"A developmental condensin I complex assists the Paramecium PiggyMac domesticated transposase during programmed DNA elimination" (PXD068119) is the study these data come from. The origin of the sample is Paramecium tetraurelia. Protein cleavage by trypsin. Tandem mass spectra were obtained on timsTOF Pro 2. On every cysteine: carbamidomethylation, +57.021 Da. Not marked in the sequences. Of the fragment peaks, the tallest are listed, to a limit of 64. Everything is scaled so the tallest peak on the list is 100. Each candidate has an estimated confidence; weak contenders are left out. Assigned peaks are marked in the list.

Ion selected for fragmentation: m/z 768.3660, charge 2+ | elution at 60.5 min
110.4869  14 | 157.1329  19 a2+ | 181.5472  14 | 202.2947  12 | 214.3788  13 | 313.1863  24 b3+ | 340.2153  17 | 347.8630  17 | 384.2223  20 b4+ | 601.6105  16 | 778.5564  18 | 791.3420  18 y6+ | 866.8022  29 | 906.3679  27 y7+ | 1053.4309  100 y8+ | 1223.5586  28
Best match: AIQAVFDSWNNDR
Probability correct: 90%
Molecular formula: C67H98N20O22; Theoretical neutral mass: 1534.7165 Da; Backbone bonds with an ion: 5 of 12; Precursor neutral mass: 1534.717 Da